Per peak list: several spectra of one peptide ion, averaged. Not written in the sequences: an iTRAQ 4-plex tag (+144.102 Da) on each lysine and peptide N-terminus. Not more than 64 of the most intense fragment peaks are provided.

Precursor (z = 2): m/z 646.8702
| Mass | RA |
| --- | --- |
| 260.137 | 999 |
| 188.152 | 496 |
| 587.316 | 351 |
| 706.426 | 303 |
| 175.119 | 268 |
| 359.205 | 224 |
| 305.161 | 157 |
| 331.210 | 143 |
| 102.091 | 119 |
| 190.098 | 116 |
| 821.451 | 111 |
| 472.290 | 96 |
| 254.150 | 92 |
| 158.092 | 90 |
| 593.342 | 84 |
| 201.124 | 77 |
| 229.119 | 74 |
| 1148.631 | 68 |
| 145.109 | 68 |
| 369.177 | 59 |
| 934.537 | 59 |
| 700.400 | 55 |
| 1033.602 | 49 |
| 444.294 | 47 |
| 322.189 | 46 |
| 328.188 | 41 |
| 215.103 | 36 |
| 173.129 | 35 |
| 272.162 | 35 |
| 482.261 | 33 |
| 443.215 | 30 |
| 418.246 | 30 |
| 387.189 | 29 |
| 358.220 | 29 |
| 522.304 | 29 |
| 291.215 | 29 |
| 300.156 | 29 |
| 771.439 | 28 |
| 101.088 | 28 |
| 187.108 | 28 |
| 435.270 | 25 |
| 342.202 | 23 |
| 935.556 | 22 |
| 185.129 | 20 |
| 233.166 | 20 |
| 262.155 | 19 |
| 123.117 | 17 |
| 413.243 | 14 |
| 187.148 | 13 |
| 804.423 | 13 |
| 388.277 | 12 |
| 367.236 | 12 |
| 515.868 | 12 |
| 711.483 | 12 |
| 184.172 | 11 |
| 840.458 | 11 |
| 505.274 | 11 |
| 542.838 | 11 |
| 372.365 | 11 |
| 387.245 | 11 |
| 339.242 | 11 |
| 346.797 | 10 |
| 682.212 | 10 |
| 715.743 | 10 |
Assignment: DVLDIASIFR (secure)
Mods: only the fixed ones; Share of listed intensity explained: 75%; Bond coverage: 9 of 9; Protein match: Acetolactate synthase small subunit 1, chloroplastic (AHASS1, Q93YZ7); Protein's organism: Arabidopsis thaliana
Explained peaks: 260.137: b1, 587.316: b4, 706.426: y6, 175.119: y1, 359.205: b2, 305.161: y2-NH3, 331.210: a2, 821.451: y7, 472.290: b3, 254.150: internal IAS-H2O, 158.092: y1-NH3, 593.342: y5, 201.124: internal SI, 229.119: internal LD, 145.109: whole tag, 934.537: y8, 700.400: b5, 1033.602: y9, 444.294: a3, 322.189: y2, 328.188: internal VLD, 173.129: internal SI-CO, 272.162: internal IAS, 418.246: y3-NH3, 387.189: internal DIAS, 522.304: y4, 300.156: internal DIA, 771.439: b6, 435.270: y3, 342.202: internal LDI, 935.556: y8 isotope, 185.129: internal IA, 413.243: internal LDIA, 804.423: y7-NH3, 840.458: b7-H2O, 505.274: y4-NH3

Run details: Taxonomy: Arabidopsis thaliana. The peptide ions were fragmented by HCD.